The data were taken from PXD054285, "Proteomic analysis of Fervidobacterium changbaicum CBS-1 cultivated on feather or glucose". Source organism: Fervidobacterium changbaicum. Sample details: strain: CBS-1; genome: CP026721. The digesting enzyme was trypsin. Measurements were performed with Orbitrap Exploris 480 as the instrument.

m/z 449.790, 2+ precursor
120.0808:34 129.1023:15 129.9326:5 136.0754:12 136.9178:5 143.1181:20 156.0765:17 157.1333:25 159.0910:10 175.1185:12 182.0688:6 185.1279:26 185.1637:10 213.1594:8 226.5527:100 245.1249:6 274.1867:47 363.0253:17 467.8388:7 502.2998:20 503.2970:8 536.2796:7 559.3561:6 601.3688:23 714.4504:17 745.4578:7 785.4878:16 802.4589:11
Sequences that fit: {"LAIVIDVR": "high"}
Elemental formula: C41H75N11O11; Calculated monoisotopic mass: 897.5648 Da; Share of listed intensity explained: 37%; Bonds covered: 6 of 7; Source protein: RNase adapter RapZ (CBS1_04880, A0AAE5XBB5); Location: 52-59; Measured neutral mass: 897.565 Da; Residues the ladder does not order: I5-D6
Labelled peaks: 175.1185 (y(1)) | 274.1867 (y(2)) | 502.2998 (y(4)) | 601.3688 (y(5)) | 714.4504 (y(6)) | 785.4878 (y(7)) | 185.1279 (b(2)) | 157.1333 (a(2))